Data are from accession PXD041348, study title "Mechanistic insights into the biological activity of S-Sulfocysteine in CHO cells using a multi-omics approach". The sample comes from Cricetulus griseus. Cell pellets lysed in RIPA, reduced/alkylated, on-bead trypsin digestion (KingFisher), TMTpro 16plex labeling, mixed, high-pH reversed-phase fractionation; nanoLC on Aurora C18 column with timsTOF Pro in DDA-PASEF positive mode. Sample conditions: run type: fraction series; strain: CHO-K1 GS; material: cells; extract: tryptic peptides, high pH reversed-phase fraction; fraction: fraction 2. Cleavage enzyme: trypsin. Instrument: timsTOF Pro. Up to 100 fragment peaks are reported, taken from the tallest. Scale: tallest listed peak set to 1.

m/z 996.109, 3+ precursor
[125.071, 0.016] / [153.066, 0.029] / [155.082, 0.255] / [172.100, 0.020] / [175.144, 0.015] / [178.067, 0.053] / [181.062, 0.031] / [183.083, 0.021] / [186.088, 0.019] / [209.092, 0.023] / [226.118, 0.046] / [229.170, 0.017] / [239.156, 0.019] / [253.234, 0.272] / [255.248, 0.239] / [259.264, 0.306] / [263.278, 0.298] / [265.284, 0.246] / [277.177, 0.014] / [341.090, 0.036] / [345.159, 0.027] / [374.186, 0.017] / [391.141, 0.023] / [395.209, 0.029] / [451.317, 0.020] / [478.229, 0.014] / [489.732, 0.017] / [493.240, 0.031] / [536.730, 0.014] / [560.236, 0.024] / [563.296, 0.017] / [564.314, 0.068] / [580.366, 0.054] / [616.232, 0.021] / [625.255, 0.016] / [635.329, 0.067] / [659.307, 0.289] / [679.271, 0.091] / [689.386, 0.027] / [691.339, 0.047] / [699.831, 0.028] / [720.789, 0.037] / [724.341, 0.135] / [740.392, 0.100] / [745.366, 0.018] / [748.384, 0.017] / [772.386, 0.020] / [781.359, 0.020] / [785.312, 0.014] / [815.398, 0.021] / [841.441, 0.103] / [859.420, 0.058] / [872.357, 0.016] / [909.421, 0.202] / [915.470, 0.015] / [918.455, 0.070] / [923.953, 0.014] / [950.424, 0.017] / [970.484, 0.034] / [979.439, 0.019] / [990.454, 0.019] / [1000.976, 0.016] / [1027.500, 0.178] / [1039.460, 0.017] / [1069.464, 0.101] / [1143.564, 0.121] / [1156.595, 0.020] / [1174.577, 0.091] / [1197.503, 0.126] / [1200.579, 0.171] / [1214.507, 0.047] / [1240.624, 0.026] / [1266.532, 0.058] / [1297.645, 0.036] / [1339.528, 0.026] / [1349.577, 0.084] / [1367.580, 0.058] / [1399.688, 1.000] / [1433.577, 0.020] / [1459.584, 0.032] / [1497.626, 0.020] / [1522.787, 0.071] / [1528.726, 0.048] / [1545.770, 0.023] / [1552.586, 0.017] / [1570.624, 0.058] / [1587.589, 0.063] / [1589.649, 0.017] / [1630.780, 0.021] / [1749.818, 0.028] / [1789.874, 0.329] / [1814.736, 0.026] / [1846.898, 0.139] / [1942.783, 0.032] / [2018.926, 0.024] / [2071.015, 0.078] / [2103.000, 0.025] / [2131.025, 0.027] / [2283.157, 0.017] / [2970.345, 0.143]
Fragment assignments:
451.32,y1 +K(+304.21)
580.37,y2 +E
740.39,y3 +C(+57.02)
841.44,y4 +T
970.48,y5 +E
1027.50,y6 +G
1174.58,y7 +F
1399.69,y10 +PGA
1528.73,y11 +E
815.40,y12(2+) +T
1039.46,y15(2+) +C(+57.02)QC(+57.02)
564.31,b2 +(+304.21)-C(+57.02)V
724.34,b3 +C(+57.02)
781.36,b4 +G
909.42,b5 +Q
1069.46,b6 +C(+57.02)
1197.50,b7 +Q
691.34,y10-H2O(2+)
950.42,y14-H2O(2+)
1339.53,b8-H2O
1570.62,b10-NH3
1942.78,b14-NH3
226.12,internal PGA
Leading candidate: (+304.21)-C(+57.02)VC(+57.02)GQC(+57.02)QC(+57.02)TEPGAFGETC(+57.02)EK(+304.21)
P(correct): 99%
Next best: none
Elemental formula: C108[13C]14H194N30[15N]4O42S5; Monoisotopic mass: 2985.3045 Da; Share of listed intensity explained: 35%; Bond coverage: 16 of 19; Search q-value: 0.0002; Observed mass: 2985.305 Da